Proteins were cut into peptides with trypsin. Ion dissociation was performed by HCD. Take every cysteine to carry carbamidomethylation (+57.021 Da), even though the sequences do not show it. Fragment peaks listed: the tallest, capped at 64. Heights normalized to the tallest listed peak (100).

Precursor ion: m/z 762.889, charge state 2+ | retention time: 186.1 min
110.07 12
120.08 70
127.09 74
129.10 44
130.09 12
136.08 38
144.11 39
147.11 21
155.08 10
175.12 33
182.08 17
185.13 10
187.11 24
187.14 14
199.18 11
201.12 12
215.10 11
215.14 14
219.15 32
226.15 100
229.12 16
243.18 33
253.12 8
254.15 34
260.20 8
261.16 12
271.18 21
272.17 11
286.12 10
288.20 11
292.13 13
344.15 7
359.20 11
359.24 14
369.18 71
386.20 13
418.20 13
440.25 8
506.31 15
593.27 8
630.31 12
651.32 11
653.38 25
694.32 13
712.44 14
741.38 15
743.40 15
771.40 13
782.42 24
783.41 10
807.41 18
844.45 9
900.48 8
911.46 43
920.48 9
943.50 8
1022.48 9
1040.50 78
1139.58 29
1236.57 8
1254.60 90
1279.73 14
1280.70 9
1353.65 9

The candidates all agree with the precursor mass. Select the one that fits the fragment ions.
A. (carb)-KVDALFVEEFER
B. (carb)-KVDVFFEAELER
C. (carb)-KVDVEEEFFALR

C fits best.

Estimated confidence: 0.99
Fragment matches:
175.12  y1
288.20  y2
359.24  y3
506.31  y4
653.38  y5
782.42  y6
911.46  y7
1040.50  y8
1139.58  y9
1254.60  y10
271.18  b2
386.20  b3
254.15  b2-NH3
369.18  b3-NH3
144.11  a1
243.18  a2
185.13  internal-AL
187.11  internal-VD-CO
201.12  internal-VE-CO
215.10  internal-VD
229.12  internal-VE
344.15  internal-DVE
120.08  immonium F